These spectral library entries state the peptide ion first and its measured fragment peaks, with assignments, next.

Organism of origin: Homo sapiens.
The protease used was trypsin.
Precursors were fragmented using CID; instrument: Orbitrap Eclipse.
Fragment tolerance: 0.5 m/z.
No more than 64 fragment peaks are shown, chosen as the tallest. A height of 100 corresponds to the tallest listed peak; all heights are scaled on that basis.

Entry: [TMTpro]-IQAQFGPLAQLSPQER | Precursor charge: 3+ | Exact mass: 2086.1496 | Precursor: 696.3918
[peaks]
    451.28/7
    452.24/7
    475.33/4
    508.36/12
    509.35/3
    523.92/4
    529.30/27 (y4)
    530.36/4 (y4 13C)
    562.98/7
    566.42/8
    569.89/7 (y10(2+))
    579.67/3
    580.44/15 (b8(2+))
    598.36/4
    616.15/74 (b9(2+))
    617.29/11
    619.53/16
    623.43/10
    624.41/4
    637.40/3
    642.58/4
    645.28/3
    648.48/7
    653.56/3
    661.92/4
    663.27/2
    664.47/58
    666.54/3
    668.55/15
    669.70/4
    671.93/2 (y12(2+))
    675.27/4
    676.13/23
    679.81/12 (b10(2+))
    680.46/9
    684.63/4
    712.44/6
    725.29/4
    725.97/3
    729.41/8 (y6)
    730.49/3 (y6 13C)
    732.69/12
    736.56/100 (b11(2+))
    737.58/5
    745.51/5 (b4)
    761.06/6
    766.86/3
    771.05/15 (b12-H2O(2+))
    779.92/21 (b12(2+))
    780.54/9
    790.17/24
    791.06/3
    818.52/6
    823.65/3
    840.45/2 (y7-NH3)
    849.60/3
    857.49/9 (y7)
    858.46/3 (y7 13C)
    892.54/6
    909.69/4
    928.56/3 (y8)
    949.55/7 (b6)
    972.23/11
    1230.77/4 (b9)
//
Conf.: confident, 99%

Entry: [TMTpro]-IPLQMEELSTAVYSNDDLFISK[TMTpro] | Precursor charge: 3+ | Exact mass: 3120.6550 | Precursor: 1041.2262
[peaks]
    418.31/24 (b1)
    451.36/23 (y1)
    538.35/74 (y2)
    539.31/10 (y2 13C)
    573.43/13 (b7(2+))
    629.77/16
    651.45/48 (y3)
    673.32/8 (b9(2+))
    705.78/9
    715.01/8
    750.49/100 (b11-H2O(2+))
    756.51/8 (b4)
    759.52/11 (b11(2+))
    794.29/9
    798.53/40 (y4)
    799.58/10 (y4 13C)
    807.66/10
    809.02/57 (b12(2+))
    823.16/12
    855.31/10
    857.52/12
    858.58/23
    890.65/22 (b13(2+))
    911.54/12 (y5)
    914.70/13
    933.80/9
    949.92/7
    958.68/14
    964.03/12
    968.46/14
    1011.11/8
    1014.48/16
    1067.51/8
    1106.57/8
    1141.76/10 (y7)
    1162.77/23 (b18(2+))
    1172.41/22
    1188.85/11
    1196.60/9
    1227.33/8 (b19-H2O(2+))
    1236.37/43 (b19(2+))
    1237.56/11
    1255.68/17 (y8)
    1258.71/22 (b8)
    1259.68/8 (b8 13C)
    1283.79/9 (b20-H2O(2+))
    1292.86/47 (b20(2+))
    1326.85/8
    1327.78/8
    1336.34/20 (b21(2+))
    1342.69/34 (y9)
    1343.77/11 (y9 13C)
    1345.70/8 (b9)
    1409.67/14
    1446.72/12 (b10)
    1505.77/17 (y10)
    1506.73/10 (y10 13C)
    1517.80/27 (b11)
    1518.82/11 (b11 13C)
    1604.85/8 (y11)
    1616.90/46 (b12)
    1617.90/28 (b12 13C)
    1779.91/15 (b13)
    1780.86/8 (b13 13C)
//
Conf.: confident, 99%

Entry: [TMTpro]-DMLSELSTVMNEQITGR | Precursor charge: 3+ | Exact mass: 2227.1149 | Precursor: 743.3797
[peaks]
    281.09/7
    333.22/13 (y3)
    446.29/10 (y4)
    451.36/26
    497.30/15
    503.18/7
    505.17/10
    573.46/16
    574.42/12
    581.58/7
    582.42/19 (b8-H2O(2+))
    611.39/7
    623.03/7
    630.41/8
    631.93/100 (b9-H2O(2+))
    634.36/8
    641.01/14 (b9(2+))
    652.68/15
    656.08/12
    664.61/13 (b3)
    666.49/11
    667.55/9
    668.62/7
    674.57/9
    675.88/19
    676.76/12
    677.66/19
    679.55/7
    686.53/23 (y6-NH3)
    688.13/10
    693.22/10
    694.52/8
    699.57/10
    703.48/9 (y6)
    706.33/11 (b10(2+))
    707.16/18
    708.18/10
    709.31/11
    710.18/16
    715.44/13
    717.79/13
    718.54/14
    719.55/8
    722.95/10
    725.31/38
    726.28/20
    731.61/23
    782.02/13
    809.18/11
    814.59/11
    817.50/19 (y7)
    828.00/20 (b12(2+))
    839.60/7 (y15(2+))
    880.48/11 (b5)
    888.91/7
    889.72/18
    931.47/8 (y8-NH3)
    948.59/93 (y8 or b14(2+))
    949.53/12
    999.12/41 (b15(2+))
    1014.70/10
    1018.68/10 (b16-H2O(2+))
    1047.67/8 (y9)
    1280.72/12 (b9)
//
Conf.: confident, 99%

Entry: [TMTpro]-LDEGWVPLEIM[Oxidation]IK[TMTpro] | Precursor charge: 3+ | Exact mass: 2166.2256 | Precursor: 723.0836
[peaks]
    340.18/10
    356.38/3 (y3(2+))
    388.33/2
    412.85/4 (y4(2+))
    439.42/3
    451.32/65 (y1)
    452.33/14 (y1 13C)
    453.37/11
    502.91/9 (b6(2+))
    544.68/2
    551.47/3 (b7(2+))
    553.61/2
    564.47/21 (y2)
    565.45/9 (y2 13C)
    573.52/4 (y7-H2O(2+))
    582.50/100 (y7(2+))
    583.41/11
    591.43/8
    598.41/17
    599.39/12
    600.32/18
    601.32/5
    608.11/2 (b8(2+))
    617.71/3
    618.49/8
    631.71/6
    632.48/4
    640.95/28
    672.53/9 (b9(2+))
    701.95/9
    710.76/3
    711.56/25 (y3)
    712.49/5 (y3 13C)
    713.40/6
    714.39/3
    729.05/4 (b10(2+))
    745.54/12
    746.49/9
    747.46/3
    785.18/31
    786.05/9
    802.58/42 (b11(2+))
    803.47/5
    824.57/11 (y4)
    825.59/4 (y4 13C)
    844.97/3
    858.36/6
    859.18/48 (b12(2+))
    860.22/5
    875.61/2 (y12(2+))
    905.50/13 (b5)
    906.50/6 (b5 13C)
    953.59/2 (y5)
    1003.57/2
    1004.58/90 (b6)
    1005.56/39 (b6 13C)
    1006.54/8
    1163.74/11 (y7)
    1164.76/5 (y7 13C)
    1214.70/4 (b8)
    1235.71/5
    1236.72/5
    1343.79/5 (b9)
    1456.82/2 (b10)
//
Conf.: confident, 99%